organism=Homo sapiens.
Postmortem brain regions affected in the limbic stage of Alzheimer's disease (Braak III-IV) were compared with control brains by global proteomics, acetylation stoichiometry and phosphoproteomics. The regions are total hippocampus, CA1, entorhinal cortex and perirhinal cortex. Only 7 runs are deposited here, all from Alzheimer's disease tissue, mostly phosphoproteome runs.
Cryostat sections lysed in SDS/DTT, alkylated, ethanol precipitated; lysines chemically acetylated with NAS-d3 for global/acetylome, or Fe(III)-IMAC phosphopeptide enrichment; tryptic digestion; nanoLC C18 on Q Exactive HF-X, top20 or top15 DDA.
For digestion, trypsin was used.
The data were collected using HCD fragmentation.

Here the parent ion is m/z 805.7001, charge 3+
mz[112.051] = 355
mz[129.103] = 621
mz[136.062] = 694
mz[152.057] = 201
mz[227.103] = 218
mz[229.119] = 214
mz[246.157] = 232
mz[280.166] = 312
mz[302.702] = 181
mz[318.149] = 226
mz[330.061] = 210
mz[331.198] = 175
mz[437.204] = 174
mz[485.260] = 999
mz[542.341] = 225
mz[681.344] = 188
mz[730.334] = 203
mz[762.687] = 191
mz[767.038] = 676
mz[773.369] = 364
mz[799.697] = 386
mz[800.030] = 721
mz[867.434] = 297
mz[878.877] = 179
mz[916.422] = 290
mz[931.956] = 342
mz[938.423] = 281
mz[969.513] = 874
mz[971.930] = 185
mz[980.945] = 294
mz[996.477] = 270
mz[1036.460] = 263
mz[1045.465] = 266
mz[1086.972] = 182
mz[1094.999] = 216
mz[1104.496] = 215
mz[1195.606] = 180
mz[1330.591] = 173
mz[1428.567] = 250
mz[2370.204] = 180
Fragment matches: 485.260 y9(2+), 969.513 y9, 800.030 prec-NH3(3+), 799.697 prec-H2O(3+), 931.956 y17-H3PO4(2+), 867.434 y16-H3PO4(2+), 980.945 y17(2+), 916.422 y16(2+), 938.423 b8-H2O, 996.477 y18-H3PO4(2+), 1045.465 y18(2+), 1036.460 b9-NH3, 1428.567 b12-H2O, 542.341 y5, 227.103 b2, 1094.999 y19(2+), 229.119 internal VE, 730.334 y13(2+), 762.687 y20(3+), 681.344 y13-H3PO4(2+), 971.930 y17-H2O(2+), 1195.606 y11, 437.204 b4-H2O
ID: EPVEETDRPS[Phospho]PEPSNEAAKPR
Chance of being right: 90%
PTMs: phosphorylation on S10 | Molecular formula: C97H156N29O41P | Theoretical neutral mass: 2414.0751 Da | Precursor mass error: +1.4 ppm | Intensity explained: 59% | Bond coverage: 9 of 20 | Source protein: Opioid growth factor receptor-like protein 1 (OGFRL1, Q5TC84) | Protein positions: 372-392 | Observed mass: 2414.078 Da